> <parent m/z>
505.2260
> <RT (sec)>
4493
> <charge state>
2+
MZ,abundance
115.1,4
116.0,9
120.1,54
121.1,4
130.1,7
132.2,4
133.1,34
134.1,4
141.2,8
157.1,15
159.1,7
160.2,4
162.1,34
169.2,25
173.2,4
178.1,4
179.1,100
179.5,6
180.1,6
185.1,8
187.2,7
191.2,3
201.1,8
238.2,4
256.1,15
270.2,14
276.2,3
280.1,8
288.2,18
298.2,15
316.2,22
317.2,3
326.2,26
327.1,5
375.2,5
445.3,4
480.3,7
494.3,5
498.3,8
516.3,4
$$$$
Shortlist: {"EWISPAFC[+57.0215]": "95%"}
Modifications: carbamidomethylation on C8
Elemental formula: C47H64N10O13S
Error: -0.1 ppm
Backbone bonds with an ion: 4 of 7
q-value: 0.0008
Residues the ladder does not order: E1-W2, I3-S4, P5-A6
Interpreted peaks: 179.1 = y1 +C[+57.0215] | 326.2 = y2 +F | 494.3 = y4 +PA | 316.2 = b2 +EW | 516.3 = b4 +IS | 162.1 = y1-NH3 | 298.2 = b2-H2O | 498.3 = b4-H2O | 288.2 = a2 | 120.1 = Imm-F | 159.1 = Imm-W

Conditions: Protease used: trypsin. Spectra were acquired by HCD fragmentation. MS2 resolution: low (0.5 m/z tolerance).